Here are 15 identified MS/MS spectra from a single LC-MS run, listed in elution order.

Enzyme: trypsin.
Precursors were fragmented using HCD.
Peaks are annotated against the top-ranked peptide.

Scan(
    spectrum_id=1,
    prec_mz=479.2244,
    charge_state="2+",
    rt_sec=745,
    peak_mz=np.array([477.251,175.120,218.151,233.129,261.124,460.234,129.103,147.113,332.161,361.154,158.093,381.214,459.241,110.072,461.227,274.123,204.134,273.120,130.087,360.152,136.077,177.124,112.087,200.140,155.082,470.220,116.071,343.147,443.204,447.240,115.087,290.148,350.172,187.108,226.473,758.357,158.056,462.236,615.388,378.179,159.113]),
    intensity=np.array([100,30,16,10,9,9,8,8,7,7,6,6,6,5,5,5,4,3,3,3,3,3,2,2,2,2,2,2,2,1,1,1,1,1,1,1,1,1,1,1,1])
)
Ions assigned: Imm-R-NH3 (112.087) | Imm-Y (136.077) | y1-NH3 (158.093) | y1 (175.120) | precursor-H2O++ (470.220) | y5 (758.357)
Interpretation: QAEQYYR, 90%
Modified residues: none; Calculated monoisotopic mass: 956.4352 Da; Precursor mass error: -1.0 ppm; Explained intensity: 16%; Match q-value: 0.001

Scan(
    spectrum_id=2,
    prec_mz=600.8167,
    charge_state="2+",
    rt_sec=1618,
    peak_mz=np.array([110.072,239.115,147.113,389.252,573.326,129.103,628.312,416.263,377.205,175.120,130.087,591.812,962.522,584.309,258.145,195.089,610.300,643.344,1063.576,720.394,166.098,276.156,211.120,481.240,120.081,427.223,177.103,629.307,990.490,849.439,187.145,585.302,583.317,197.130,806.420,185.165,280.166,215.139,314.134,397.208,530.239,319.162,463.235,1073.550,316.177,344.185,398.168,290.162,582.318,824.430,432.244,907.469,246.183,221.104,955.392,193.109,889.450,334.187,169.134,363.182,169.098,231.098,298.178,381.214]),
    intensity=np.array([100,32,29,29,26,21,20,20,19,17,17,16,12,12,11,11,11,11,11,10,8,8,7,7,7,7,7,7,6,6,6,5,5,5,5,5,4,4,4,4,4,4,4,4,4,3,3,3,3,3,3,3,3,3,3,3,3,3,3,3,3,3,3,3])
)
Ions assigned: Imm-H (110.072) | Imm-F (120.081) | y1-H2O (129.103) | y1-NH3 (130.087) | y1 (147.113) | internal PV-CO (169.134) | internal TI-CO (187.145) | internal PV (197.130) | a2 (211.120) | internal TI (215.139) | b2-H2O (221.104) | internal TE (231.098) | b2 (239.115) | y2-H2O (258.145) | y2 (276.156) | internal PVT-H2O (280.166) | internal PVT (298.178) | b3-H2O (334.187) | internal TIE (344.185) | b6++ (363.182) | y3 (377.205) | internal PVTE (427.223) | b4 (481.240) | y5 (573.326) | precursor-H2O++ (591.812) | b5-H2O (610.300) | b5 (628.312) | y6 (720.394) | b7-H2O (806.420) | b7 (824.430) | y7 (849.439) | b8-H2O (907.469) | y8 (962.522) | y9 (1063.576)
Interpretation: HTIEFPVTEK, 99%
Modified residues: none; Calculated monoisotopic mass: 1199.6186 Da; Precursor mass error: +0.2 ppm; Explained intensity: 68%; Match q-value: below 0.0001

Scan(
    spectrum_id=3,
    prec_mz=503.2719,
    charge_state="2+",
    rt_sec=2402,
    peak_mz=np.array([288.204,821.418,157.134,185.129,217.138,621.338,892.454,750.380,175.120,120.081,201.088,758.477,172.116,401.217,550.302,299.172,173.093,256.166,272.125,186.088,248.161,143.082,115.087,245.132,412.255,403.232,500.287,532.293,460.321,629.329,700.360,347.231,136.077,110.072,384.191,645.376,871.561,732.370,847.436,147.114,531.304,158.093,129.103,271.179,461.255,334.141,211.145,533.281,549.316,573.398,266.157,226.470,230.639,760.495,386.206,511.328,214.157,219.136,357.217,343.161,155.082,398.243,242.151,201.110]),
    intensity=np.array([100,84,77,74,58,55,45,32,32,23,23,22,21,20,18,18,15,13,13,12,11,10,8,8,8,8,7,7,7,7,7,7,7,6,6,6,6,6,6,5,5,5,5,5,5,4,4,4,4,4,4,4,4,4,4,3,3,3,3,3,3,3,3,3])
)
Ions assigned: internal AA-CO (115.087) | Imm-F (120.081) | internal AA (143.082) | a2 (157.134) | y1-NH3 (158.093) | internal AE-CO (173.093) | y1 (175.120) | b2 (185.129) | internal AE (201.088) | b3 (256.166) | y2-NH3 (271.179) | internal AAE (272.125) | y2 (288.204) | internal AFD (334.141) | internal AAEA (343.161) | y3-NH3 (386.206) | y3 (403.232) | y4-H2O (532.293) | y4 (550.302) | y5 (621.338) | y6-H2O (732.370) | y6 (750.380) | y7 (821.418) | y8 (892.454)
Interpretation: LAAEAFDLR, 99%
Modified residues: none; Calculated monoisotopic mass: 1004.5291 Da; Precursor mass error: +0.2 ppm; Explained intensity: 67%; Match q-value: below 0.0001
Looks chimeric with: MLGQILVTK/2 at m/z 501.80, with y1 (147.114) | b2 (245.132) | y2 (248.161) | y3 (347.231) | y5 (573.398) | y7 (758.477) | y8 (871.561)

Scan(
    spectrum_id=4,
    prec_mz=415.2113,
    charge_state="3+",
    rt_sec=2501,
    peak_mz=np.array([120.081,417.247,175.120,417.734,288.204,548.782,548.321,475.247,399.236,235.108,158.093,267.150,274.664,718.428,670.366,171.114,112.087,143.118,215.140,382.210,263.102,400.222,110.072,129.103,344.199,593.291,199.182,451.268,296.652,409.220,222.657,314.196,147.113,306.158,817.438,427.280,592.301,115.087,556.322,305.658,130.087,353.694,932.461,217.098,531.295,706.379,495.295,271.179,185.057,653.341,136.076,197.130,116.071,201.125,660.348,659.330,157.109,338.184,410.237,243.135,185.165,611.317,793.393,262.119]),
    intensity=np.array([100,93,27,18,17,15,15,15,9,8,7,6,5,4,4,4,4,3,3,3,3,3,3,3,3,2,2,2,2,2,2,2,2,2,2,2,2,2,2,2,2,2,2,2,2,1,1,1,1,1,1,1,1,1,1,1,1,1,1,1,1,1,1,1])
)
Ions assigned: Imm-R-NH3 (112.087) | Imm-F (120.081) | y1-H2O (157.109) | y1-NH3 (158.093) | y1 (175.120) | internal EI-CO (215.140) | y3++ (222.657) | internal FD-CO (235.108) | internal EI (243.135) | internal FN (262.119) | internal FD (263.102) | a2 (267.150) | y2-NH3 (314.196) | y5++ (344.199) | internal EIR (399.236) | y6-NH3++ (409.220) | y6++ (417.734) | y3-NH3 (427.280) | y7++ (475.247) | y8++ (548.782) | y4-NH3 (556.322) | y5-NH3 (670.366) | y6-NH3 (817.438) | y7-NH3 (932.461)
Interpretation: FFDFNEIRR, 99%
Modified residues: none; Calculated monoisotopic mass: 1242.6146 Da; Precursor mass error: -2.0 ppm; Explained intensity: 55%; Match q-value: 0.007

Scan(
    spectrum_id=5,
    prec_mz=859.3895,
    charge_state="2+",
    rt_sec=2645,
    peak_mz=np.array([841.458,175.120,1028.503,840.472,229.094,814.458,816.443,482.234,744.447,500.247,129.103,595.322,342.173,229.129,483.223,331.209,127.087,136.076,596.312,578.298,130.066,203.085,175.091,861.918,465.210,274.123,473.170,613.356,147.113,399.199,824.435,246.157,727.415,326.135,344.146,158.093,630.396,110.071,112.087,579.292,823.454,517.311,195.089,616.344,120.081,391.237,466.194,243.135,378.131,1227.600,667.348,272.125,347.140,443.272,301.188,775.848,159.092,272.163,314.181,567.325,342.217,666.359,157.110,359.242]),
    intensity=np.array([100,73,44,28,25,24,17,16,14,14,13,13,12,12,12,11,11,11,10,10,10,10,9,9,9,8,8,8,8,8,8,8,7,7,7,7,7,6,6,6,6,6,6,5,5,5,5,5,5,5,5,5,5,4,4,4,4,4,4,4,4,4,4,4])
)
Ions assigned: Imm-R-NH3 (112.087) | y1-H2O (157.110) | y1-NH3 (158.093) | y1 (175.120) | internal DGV (272.125) | y3-NH3 (314.181) | b3-H2O (326.135) | y3 (331.209) | b3 (344.146) | internal M(ox)AQ (347.140) | internal TEM(ox) (378.131) | b4-H2O (473.170) | y6 (616.344) | y10 (1028.503) | y12 (1227.600)
Interpretation: (ac)-ATEM(ox)AQPDAEGIDGVR, 90%
Modified residues: acetylation on the N-terminus and oxidation on M4; Calculated monoisotopic mass: 1716.7625 Da; Precursor mass error: +1.1 ppm; Explained intensity: 27%; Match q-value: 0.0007

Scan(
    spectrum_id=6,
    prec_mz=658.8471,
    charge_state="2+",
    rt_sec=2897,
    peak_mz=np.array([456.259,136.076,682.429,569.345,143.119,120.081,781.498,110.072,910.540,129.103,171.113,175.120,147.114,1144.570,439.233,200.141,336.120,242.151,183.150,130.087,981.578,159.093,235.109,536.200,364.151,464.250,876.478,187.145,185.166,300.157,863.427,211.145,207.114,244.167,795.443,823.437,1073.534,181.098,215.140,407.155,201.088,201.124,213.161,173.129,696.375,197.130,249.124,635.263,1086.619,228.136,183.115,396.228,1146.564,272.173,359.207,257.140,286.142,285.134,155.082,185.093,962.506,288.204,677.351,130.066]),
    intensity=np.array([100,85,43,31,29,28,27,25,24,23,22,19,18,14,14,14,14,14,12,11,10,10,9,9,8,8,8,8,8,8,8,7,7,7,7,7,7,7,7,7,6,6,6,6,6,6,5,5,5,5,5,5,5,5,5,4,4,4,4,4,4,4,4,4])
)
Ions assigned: Imm-Y (136.076) | y1 (175.120) | internal LP-CO (183.150) | internal PS (185.093) | internal VL-CO (185.166) | internal AE (201.088) | internal YA-CO (207.114) | internal LP (211.145) | internal VL (213.161) | internal YA (235.109) | internal AEV (300.157) | b3 (336.120) | y3 (359.207) | internal YAE (364.151) | b4 (407.155) | y4-NH3 (439.233) | y4 (456.259) | b5 (536.200) | y5 (569.345) | b6 (635.263) | y6 (682.429) | y7 (781.498) | y8 (910.540) | y9 (981.578)
Interpretation: GDYAEVLLPPSR, 99%
Modified residues: none; Calculated monoisotopic mass: 1315.6772 Da; Precursor mass error: +1.8 ppm; Explained intensity: 56%; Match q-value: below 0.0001

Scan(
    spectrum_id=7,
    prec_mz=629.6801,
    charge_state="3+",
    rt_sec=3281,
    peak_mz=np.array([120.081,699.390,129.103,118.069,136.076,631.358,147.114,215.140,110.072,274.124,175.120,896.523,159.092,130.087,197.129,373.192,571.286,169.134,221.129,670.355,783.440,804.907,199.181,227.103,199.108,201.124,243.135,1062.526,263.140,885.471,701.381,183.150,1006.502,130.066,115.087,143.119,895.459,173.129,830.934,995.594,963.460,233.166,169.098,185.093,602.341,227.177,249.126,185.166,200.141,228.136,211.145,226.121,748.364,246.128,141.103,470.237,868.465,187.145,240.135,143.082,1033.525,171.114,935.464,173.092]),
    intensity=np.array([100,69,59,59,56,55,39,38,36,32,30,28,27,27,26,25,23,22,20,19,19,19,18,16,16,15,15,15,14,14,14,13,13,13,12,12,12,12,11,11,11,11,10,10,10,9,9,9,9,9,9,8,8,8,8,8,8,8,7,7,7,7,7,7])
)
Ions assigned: Imm-H (110.072) | y1-H2O (129.103) | y2-NH3++ (130.066) | y1-NH3 (130.087) | Imm-Y (136.076) | y1 (147.114) | a2 (215.140) | b2 (243.135) | y4 (470.237) | y5 (571.286) | y6 (670.355) | y7 (783.440) | y8 (896.523) | y9 (995.594)
Interpretation: ELLTTGNYVLLVTGHEK, 99%
Modified residues: none; Calculated monoisotopic mass: 1886.0149 Da; Precursor mass error: +1.9 ppm; Explained intensity: 31%; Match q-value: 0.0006

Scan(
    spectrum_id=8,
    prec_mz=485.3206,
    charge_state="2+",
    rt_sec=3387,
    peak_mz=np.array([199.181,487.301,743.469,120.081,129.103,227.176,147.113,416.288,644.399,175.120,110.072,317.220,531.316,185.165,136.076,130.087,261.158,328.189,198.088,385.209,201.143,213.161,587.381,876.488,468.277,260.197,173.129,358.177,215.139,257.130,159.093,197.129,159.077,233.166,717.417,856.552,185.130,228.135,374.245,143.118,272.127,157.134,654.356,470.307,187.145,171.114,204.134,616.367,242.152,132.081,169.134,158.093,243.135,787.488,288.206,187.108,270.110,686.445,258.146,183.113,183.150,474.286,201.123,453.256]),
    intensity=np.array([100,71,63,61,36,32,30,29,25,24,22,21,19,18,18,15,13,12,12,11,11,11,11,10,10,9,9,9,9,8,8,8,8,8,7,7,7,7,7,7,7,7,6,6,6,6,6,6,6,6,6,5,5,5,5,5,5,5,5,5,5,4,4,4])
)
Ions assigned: y1-H2O (129.103) | y1-NH3 (130.087) | y1 (147.113) | a2 (199.181) | b2 (227.176) | y2 (260.197) | internal DVG (272.127) | y3 (317.220) | internal VLD (328.189) | internal LDVG (385.209) | y4 (416.288) | y5 (531.316) | y6 (644.399) | y7 (743.469) | y8 (856.552)
Interpretation: LIVLDVGLK, 90% or LLVLDVGLK, 10%
Modified residues: none; Calculated monoisotopic mass: 968.6270 Da; Precursor mass error: -0.4 ppm; Explained intensity: 45%

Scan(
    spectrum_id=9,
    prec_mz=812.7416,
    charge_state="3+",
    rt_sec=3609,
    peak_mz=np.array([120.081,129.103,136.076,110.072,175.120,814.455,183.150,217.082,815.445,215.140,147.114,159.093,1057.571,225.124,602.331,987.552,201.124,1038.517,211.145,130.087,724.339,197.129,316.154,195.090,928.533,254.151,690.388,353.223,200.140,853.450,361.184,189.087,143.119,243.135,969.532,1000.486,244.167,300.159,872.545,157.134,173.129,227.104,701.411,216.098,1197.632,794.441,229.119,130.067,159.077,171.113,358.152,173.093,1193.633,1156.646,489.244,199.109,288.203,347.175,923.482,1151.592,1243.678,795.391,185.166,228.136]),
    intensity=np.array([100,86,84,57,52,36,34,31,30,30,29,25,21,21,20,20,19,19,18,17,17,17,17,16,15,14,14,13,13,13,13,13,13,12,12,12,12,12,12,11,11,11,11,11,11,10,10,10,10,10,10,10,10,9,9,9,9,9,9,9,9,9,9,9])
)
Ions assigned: y1-H2O (129.103) | y1-NH3 (130.087) | Imm-Y (136.076) | y1 (147.114) | b6 (690.388) | y7 (794.441) | b7 (853.450) | y8 (923.482) | b8 (1000.486) | y9 (1038.517) | y10 (1151.592)
Interpretation: KGYEVLYM(ox)VDAIDEYSVGQLK, 90%
Modified residues: oxidation on M8; Calculated monoisotopic mass: 2435.1930 Da; Precursor mass error: +4.1 ppm; Explained intensity: 24%; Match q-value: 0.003

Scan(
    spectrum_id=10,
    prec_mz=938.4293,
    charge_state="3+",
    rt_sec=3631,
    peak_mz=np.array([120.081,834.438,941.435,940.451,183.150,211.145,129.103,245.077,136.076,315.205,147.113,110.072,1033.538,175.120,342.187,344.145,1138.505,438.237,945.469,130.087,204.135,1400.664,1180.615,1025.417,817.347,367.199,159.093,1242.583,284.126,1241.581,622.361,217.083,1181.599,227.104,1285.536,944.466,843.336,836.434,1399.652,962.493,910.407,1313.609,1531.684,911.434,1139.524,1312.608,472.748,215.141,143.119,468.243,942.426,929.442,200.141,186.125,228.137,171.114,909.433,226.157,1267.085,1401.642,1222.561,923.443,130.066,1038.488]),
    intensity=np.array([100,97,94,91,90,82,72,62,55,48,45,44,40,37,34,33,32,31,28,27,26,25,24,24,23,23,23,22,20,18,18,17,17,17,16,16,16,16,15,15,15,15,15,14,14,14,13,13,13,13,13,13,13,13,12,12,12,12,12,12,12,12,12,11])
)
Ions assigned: Imm-H (110.072) | Imm-F (120.081) | y1-H2O (129.103) | y1-NH3 (130.087) | Imm-Y (136.076) | y1 (147.113) | y2-H2O (186.125) | y2 (204.135) | a2 (217.083) | b2 (245.077) | internal PDA (284.126) | b3 (344.145) | y3 (367.199) | y4 (438.237) | internal PDALA (468.243) | y9-H2O++ (472.748) | y6 (622.361) | b14++ (817.347) | y8 (834.438) | y9-NH3 (945.469) | y9 (962.493) | b9 (1025.417) | y10 (1033.538) | b10 (1138.505) | y11 (1180.615) | b11 (1285.536)
Interpretation: DEVVSNHDELM(ox)SNFFAQPDALAYGK, 99%
Modified residues: oxidation on M11; Calculated monoisotopic mass: 2812.2650 Da; Precursor mass error: +0.4 ppm; Explained intensity: 49%; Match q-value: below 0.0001

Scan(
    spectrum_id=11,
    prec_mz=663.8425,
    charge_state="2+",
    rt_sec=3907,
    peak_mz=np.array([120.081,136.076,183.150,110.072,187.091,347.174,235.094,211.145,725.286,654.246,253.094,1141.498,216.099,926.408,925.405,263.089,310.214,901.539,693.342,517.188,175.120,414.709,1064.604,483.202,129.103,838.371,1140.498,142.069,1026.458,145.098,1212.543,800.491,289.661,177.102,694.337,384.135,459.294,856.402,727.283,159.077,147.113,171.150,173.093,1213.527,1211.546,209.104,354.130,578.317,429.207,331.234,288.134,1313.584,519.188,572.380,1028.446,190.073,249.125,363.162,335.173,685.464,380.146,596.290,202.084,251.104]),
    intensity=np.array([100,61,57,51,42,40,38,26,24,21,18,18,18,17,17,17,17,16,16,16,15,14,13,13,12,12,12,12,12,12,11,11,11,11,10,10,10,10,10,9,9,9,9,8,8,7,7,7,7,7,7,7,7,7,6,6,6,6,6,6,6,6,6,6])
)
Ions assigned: y1-H2O (129.103) | Imm-Y (136.076) | y1 (147.113) | a2 (235.094) | b2 (263.089) | y3 (331.234) | y4 (459.294) | y5 (572.380) | y6 (685.464) | y7 (800.491) | y8 (901.539) | y9 (1064.604)
Interpretation: MMYTDIIQALK, 99%
Modified residues: none; Calculated monoisotopic mass: 1325.6723 Da; Precursor mass error: -1.4 ppm; Explained intensity: 20%; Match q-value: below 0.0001

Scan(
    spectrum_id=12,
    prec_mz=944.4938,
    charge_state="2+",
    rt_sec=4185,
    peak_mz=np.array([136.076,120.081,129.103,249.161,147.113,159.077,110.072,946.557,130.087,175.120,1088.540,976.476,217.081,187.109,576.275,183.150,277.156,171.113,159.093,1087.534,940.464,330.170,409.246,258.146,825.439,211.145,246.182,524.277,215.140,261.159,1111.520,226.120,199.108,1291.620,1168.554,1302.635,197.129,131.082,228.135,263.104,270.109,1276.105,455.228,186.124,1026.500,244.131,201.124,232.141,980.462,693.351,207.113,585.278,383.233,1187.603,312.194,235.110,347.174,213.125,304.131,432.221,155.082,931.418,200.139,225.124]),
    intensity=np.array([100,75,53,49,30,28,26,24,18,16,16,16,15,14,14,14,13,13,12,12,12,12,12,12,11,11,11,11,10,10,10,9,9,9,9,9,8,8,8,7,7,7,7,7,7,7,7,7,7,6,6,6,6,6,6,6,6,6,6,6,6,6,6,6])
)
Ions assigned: Imm-F (120.081) | y1-H2O (129.103) | y1-NH3 (130.087) | Imm-Y (136.076) | y1 (147.113) | a2 (171.113) | b2 (199.108) | y2 (246.182) | b3 (312.194) | b4 (383.233) | y11 (1291.620)
Interpretation: TPLATLGYEASYDIFVK, 90%
Modified residues: none; Calculated monoisotopic mass: 1886.9666 Da; Precursor mass error: +3.4 ppm; Explained intensity: 36%; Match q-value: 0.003

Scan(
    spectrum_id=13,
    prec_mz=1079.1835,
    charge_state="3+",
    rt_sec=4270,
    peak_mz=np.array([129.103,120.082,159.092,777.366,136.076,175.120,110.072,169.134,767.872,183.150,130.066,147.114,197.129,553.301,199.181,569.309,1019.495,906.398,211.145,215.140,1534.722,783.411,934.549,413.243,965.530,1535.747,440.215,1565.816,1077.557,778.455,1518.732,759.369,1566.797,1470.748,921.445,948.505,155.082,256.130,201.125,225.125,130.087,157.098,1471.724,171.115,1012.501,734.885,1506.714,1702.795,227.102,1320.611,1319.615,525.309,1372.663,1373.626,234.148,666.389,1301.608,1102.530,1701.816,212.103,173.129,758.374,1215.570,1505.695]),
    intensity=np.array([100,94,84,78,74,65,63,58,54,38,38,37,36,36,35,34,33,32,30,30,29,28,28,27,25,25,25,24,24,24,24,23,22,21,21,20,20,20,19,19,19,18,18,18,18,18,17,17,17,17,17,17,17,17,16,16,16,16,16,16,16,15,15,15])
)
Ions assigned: Imm-H (110.072) | Imm-F (120.082) | y1-H2O (129.103) | y1-NH3 (130.087) | Imm-Y (136.076) | y1 (147.114) | Imm-W (159.092) | a2 (199.181) | y2 (234.148) | internal GPT (256.130) | y14++ (767.872) | y7 (777.366) | y9 (1019.495) | y10-CH4SO (1102.530) | b12-H2O (1301.608) | b12 (1319.615) | b12 isotope (1320.611) | y14-CH4SO (1470.748) | b13 (1505.695) | b15 (1701.816)
Interpretation: LIDYGFHGPTMSWPVPGTLM(ox)IEPTESESK, 90%
Modified residues: oxidation on M20; Calculated monoisotopic mass: 3234.5253 Da; Precursor mass error: +1.0 ppm; Explained intensity: 43%; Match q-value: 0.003

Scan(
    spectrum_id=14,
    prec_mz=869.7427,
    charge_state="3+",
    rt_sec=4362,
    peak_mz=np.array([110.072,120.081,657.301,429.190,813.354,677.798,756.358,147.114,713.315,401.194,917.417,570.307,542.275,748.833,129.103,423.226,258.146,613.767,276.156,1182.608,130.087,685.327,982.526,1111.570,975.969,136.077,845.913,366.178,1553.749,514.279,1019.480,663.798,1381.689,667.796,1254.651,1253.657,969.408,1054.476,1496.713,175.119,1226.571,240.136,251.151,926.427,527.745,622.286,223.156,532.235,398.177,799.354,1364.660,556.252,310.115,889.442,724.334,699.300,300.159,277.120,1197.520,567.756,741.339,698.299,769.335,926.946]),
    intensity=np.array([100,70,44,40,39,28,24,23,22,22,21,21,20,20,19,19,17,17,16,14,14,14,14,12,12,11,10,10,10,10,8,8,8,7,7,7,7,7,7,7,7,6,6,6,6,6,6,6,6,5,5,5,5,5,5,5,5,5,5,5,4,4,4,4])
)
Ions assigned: Imm-H (110.072) | Imm-F (120.081) | y1-H2O (129.103) | y1-NH3 (130.087) | Imm-Y (136.077) | y1 (147.114) | internal HI-CO (223.156) | internal HI (251.151) | y2-H2O (258.146) | y2 (276.156) | internal FE (277.120) | internal LAD (300.159) | internal HGD (310.115) | internal HID (366.178) | a4 (401.194) | y3 (423.226) | b4 (429.190) | a5 (514.279) | b9++ (527.745) | b5 (542.275) | b10++ (556.252) | b11++ (613.767) | b6 (657.301) | b12++ (677.798) | y5 (685.327) | b13++ (713.315) | b14++ (748.833) | y6 (756.358) | b15++ (813.354) | y15++ (845.913) | b8 (917.417) | y17++ (975.969) | y8 (982.526) | b19++ (1019.480) | b9 (1054.476) | y9 (1111.570) | y10 (1182.608) | y11 (1253.657) | y11 isotope (1254.651) | y14 (1553.749)
Interpretation: SGFHIDPYHGDQAAELLADFFEK, 99%
Modified residues: none; Calculated monoisotopic mass: 2606.2078 Da; Precursor mass error: -0.6 ppm; Explained intensity: 83%; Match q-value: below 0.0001

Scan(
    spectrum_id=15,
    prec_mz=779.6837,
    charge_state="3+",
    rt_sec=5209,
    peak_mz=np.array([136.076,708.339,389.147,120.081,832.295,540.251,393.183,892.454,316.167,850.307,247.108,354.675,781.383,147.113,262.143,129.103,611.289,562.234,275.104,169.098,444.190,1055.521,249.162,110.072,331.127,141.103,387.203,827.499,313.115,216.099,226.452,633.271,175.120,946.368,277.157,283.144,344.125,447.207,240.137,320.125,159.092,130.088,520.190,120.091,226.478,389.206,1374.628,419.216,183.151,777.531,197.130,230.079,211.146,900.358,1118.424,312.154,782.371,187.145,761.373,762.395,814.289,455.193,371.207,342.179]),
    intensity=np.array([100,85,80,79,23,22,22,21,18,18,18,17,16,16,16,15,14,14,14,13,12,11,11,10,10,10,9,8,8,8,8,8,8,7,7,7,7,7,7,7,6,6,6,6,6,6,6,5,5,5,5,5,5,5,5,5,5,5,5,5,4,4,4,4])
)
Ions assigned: Imm-F (120.081) | y1-H2O (129.103) | y1-NH3 (130.088) | Imm-Y (136.076) | internal AP-CO (141.103) | y1 (147.113) | internal AP (169.098) | internal NT (216.099) | internal DN (230.079) | internal APA (240.137) | a2 (247.108) | internal YI-CO (249.162) | y2 (262.143) | b2 (275.104) | internal YI (277.157) | internal DNT-H2O (313.115) | internal PAF (316.167) | internal DGF (320.125) | internal DNT (331.127) | y6++ (354.675) | internal APAF (387.203) | b3 (389.147) | y3 (393.183) | internal PAFM (447.207) | b4 (520.190) | y4 (540.251) | internal PAFMD (562.234) | y5 (611.289) | y6 (708.339) | y7-H2O (761.373) | b7-H2O (832.295) | b7 (850.307) | y8 (892.454) | b8-NH3 (946.368) | y9 (1055.521) | b10-NH3 (1118.424) | y12 (1374.628)
Interpretation: (pyro)-QYNMDNTLDGFYIAPAFMDK, 90%
Modified residues: cyclisation to pyroglutamate on the N-terminus; Calculated monoisotopic mass: 2336.0130 Da; Precursor mass error: +7.0 ppm; Explained intensity: 81%; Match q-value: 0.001